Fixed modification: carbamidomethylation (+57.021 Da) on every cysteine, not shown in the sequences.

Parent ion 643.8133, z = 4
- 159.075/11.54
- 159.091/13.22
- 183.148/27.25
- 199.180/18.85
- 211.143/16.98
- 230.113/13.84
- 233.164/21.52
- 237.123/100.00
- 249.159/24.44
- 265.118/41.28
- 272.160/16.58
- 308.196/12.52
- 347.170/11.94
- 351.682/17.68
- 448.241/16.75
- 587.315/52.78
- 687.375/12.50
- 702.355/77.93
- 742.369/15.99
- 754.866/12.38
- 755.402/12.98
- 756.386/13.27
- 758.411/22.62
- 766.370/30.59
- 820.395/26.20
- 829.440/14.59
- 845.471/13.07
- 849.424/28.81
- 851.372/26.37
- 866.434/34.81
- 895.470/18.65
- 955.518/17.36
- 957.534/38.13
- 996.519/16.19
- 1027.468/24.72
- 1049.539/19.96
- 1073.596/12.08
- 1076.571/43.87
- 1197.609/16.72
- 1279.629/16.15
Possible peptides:
#1 IYS[Formyl]RPDDSVSELWTHAQVVGER [less likely, 15%]
#2 [Formyl]-IYSRPDDSVSELWTHAQVVGER [less likely, 10%]
#3 IYSRPDDS[Formyl]VSELWTHAQVVGER [less likely, 5%]
These differ only in where the modification sits.
Precursor neutral mass: 2571.224 Da
Peak identities for the leading candidate: 159.09 [imm. W], 249.16 [a2], 448.24 [y8 2+], 687.38 [y6], 756.39 [y13 2+], 758.41 [y7], 820.40 [y21 3+], 849.42 [y15 2+], 895.47 [y8], 996.52 [y9]

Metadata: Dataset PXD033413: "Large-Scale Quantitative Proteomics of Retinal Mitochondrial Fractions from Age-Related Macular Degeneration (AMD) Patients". Origin (species): Homo sapiens. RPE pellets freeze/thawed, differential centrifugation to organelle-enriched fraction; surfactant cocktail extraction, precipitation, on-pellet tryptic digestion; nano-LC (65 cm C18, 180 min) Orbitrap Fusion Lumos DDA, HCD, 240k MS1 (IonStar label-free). The sample: material: retinal pigment epithelium, organelle-enriched fraction; clinical group: early AMD (Minnesota Grading System stage 2). Enzyme used for proteolysis: trypsin. What were the spectra measured on? Orbitrap Fusion Lumos.